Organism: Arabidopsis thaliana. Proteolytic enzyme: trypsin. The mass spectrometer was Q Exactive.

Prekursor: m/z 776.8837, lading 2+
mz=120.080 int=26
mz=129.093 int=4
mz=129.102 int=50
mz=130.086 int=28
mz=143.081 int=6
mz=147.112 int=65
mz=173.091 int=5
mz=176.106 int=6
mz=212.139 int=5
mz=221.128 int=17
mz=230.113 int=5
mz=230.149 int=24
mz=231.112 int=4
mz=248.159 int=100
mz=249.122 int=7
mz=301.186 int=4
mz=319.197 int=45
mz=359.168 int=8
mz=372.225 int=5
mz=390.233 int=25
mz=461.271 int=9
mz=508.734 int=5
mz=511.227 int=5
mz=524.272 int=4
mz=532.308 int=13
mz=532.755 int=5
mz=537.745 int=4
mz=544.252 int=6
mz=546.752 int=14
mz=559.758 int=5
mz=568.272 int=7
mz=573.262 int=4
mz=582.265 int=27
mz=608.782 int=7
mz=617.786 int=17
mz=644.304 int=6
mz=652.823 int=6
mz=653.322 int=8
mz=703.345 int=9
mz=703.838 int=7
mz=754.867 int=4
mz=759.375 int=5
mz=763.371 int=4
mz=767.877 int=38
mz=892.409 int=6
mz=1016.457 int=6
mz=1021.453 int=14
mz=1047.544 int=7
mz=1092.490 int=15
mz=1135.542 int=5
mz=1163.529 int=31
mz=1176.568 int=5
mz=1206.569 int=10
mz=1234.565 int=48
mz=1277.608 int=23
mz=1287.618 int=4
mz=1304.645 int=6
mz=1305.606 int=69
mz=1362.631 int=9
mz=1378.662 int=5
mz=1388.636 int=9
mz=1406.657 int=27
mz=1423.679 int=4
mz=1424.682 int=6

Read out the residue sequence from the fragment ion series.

The precursor at m/z 776.8837, charge 2+, has a neutral mass of 1551.753 Da.

y series, read from the C-terminus, beginning at water plus a proton (19.018):
y1 147.112: +128.094 = K
y2 248.159: +101.047 = T
y3 319.197: +71.038 = A
y4 390.233: +71.036 = A
y5 461.271: +71.038 = A
y6 532.308: +71.037 = A
y? 1047.544: +515.236 = a gap, left open
y? 1176.568: +129.024 = E
y? 1304.645: +128.077 = Q
Beyond the last y ion, up to the whole peptide (MH+): 248.12 = a gap that could be F + T

b ions read from the N-terminal end; the starting point is a proton (1.007):
b2 249.122: +248.115 = a gap that could be F + T
b? 763.371: +514.249 = a gap, left open
b? 892.409: +129.038 = E
b? 1021.453: +129.044 = E
b? 1092.490: +71.037 = A
b? 1163.529: +71.039 = A
b? 1234.565: +71.036 = A
b? 1305.606: +71.041 = A
b? 1406.657: +101.051 = T
From the final b ion to the full peptide (MH+, water subtracted): 128.09 = K

Joining the ladders at b 763.371 and y 1047.544: 257.15 = a gap that could be E + K, or R + T

Partial sequence: [248.115]QE[257.15]EEAAAATK.

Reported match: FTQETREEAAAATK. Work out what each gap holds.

FT weighs 248.116, for the gap of 248.115.
TR weighs 257.149, for the gap of 257.15.
Whole peptide: calculated 1551.753 Da, measured 1551.753.

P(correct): 0.99
Peak assignments:
imm F 120.080
y1-H2O 129.102
y1-NH3 130.086
internal AA 143.081
y1 147.112
internal AT 173.091
a2 221.128
internal TQ 230.113
y2-H2O 230.149
b2-H2O 231.112
y2 248.159
b2 249.122
y3-H2O 301.186
y3 319.197
b3-H2O 359.168
y4-H2O 372.225
y4 390.233
y5 461.271
b8 2+ 511.227
y10 2+ 524.272
y6 532.308
b9-H2O 2+ 537.745
b9 2+ 546.752
b10-H2O 2+ 573.262
b10 2+ 582.265
b11-H2O 2+ 608.782
b11 2+ 617.786
b12-H2O 2+ 644.304
y12 2+ 652.823
y12 2+ isotope 653.322
y13 2+ 703.345
b13 2+ 703.838
b6 763.371
precursor-H2O 2+ 767.877
b7 892.409
b8 1021.453
y10 1047.544
b9 1092.490
b10 1163.529
y11 1176.568
a11 1206.569
b11 1234.565
a12 1277.608
y12 1304.645
b12 1305.606
a13 1378.662
b13-H2O 1388.636
b13 1406.657